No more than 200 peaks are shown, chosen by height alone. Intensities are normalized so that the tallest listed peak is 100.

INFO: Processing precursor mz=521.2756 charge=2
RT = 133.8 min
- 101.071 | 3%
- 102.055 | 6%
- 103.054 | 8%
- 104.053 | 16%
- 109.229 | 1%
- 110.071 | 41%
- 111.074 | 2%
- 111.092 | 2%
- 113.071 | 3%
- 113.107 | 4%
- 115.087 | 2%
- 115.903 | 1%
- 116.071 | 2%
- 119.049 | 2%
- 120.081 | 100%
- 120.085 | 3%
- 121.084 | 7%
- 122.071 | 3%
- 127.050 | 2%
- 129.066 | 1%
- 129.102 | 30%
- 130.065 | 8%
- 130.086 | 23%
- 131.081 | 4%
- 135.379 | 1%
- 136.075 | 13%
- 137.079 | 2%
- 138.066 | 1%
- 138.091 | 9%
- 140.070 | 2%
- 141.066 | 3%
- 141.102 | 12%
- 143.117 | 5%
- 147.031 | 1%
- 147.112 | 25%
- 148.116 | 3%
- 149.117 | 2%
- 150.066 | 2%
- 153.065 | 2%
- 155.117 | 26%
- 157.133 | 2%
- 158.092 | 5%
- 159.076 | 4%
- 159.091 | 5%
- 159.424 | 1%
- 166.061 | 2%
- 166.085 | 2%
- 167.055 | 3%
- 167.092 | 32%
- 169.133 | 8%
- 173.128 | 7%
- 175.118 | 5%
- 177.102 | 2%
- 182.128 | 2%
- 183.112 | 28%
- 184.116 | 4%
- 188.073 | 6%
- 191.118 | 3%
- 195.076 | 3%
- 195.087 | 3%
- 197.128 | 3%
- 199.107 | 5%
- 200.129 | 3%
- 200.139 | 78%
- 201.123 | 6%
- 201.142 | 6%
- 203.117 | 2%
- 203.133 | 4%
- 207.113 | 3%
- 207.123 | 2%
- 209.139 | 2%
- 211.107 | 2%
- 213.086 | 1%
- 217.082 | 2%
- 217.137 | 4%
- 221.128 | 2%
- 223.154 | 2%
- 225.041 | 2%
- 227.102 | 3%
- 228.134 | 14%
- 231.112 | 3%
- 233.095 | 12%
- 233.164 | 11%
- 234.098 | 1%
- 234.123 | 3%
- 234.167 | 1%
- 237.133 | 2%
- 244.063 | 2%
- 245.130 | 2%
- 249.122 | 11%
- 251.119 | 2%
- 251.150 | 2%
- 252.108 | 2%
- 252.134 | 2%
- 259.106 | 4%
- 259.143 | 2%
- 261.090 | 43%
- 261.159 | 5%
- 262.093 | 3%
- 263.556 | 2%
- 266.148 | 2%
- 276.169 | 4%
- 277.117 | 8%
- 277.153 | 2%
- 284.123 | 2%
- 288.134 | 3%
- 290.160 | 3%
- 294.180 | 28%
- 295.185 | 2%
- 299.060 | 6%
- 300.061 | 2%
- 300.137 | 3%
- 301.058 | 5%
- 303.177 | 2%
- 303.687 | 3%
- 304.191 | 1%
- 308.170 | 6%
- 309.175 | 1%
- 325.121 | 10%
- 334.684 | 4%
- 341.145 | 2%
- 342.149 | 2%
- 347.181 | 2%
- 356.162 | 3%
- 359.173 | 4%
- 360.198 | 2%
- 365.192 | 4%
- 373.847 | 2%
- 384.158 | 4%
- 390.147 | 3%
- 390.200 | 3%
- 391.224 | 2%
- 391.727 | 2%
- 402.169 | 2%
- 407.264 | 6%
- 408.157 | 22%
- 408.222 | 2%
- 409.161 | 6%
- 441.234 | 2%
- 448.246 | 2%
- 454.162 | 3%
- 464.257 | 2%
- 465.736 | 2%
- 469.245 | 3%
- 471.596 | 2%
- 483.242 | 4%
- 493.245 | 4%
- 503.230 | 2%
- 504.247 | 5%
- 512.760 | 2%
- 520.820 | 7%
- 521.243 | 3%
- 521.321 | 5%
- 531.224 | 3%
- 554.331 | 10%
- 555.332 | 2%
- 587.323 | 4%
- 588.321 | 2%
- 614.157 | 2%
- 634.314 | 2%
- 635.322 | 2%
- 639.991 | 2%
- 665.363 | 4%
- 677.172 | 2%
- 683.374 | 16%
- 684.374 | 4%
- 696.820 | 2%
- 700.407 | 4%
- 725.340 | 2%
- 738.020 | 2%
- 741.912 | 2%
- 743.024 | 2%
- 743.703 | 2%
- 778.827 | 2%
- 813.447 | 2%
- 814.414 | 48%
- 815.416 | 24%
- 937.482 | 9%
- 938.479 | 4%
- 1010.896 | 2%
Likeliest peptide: NLMEFIFK
Certainty: 0.99
Elemental formula: C50H76N10O12S | Precursor mass error: +0.2 ppm | Matched intensity: 44% | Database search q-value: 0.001 | From protein: Ribosomal protein L19 (bma-rpl-19, A0A0H5S6C7) | Protein's organism: Brugia malayi | Residues whose order the peaks leave open: none
Peak annotations:
102.055,E immonium
104.053,M immonium
120.081,F immonium
121.084,F immonium isotope
129.102,y1-H2O
130.086,y1-NH3
147.112,y1
148.116,y1 isotope
200.139,a2
201.142,a2 isotope
211.107,b2-NH3
228.134,b2
276.169,y2-H2O
277.153,y2-NH3
294.180,y2
295.185,y2 isotope
359.173,b3
390.147,internal MEF-H2O
390.200,internal EFI
407.264,y3
408.157,internal MEF
409.161,internal MEF isotope
464.257,y7^2+
512.760,precursor-NH3^2+
521.243,internal LMEF
554.331,y4
555.332,y4 isotope
665.363,y5-H2O
683.374,y5
684.374,y5 isotope
814.414,y6
815.416,y6 isotope

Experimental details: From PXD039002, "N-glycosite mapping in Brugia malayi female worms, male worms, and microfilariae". The sample originates from Brugia malayi. Peptides were generated by digestion with trypsin. These are HCD spectra acquired on Q Exactive.